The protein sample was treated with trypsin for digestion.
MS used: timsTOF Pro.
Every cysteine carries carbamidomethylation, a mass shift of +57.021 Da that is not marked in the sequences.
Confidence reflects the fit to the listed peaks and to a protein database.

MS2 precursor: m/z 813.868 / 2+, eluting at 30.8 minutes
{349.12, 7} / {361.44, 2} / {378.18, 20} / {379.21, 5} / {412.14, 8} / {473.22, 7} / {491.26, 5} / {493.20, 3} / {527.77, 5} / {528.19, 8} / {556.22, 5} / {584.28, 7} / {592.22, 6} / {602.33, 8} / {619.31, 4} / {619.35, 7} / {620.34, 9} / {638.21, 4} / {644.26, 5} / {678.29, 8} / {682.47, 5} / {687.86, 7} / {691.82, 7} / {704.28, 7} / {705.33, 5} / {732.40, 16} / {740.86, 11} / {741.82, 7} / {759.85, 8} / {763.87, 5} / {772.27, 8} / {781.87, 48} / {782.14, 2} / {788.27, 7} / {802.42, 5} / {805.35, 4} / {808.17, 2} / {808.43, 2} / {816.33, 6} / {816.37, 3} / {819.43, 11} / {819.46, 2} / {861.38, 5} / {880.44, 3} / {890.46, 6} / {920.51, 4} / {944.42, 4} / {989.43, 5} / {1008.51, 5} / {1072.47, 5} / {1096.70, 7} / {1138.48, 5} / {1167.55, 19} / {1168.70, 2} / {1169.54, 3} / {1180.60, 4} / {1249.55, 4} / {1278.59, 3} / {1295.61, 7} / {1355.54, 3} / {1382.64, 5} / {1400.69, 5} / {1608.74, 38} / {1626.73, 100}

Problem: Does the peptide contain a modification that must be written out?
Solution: Yes - oxidation on M1.

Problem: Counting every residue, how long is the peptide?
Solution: Length: 14 residues.

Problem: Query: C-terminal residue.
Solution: Lysine (K)

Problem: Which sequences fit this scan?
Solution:
#1 M(ox)PSQCSTSLQLCAK, 99%

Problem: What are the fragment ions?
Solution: y3 = 378.18, y4 = 491.26, y5 = 619.31, y6 = 732.40, y7 = 819.43, y10 = 1167.55, y10^2 = 584.28, y11 = 1295.61, y12 = 1382.64, y12^2 = 691.82, b11 = 1249.55, y7-17 = 802.42, y11-17 = 1278.59, b5-64 = 556.22, b10-64 = 1072.47, prec-17^2 = 805.35, prec = 1626.73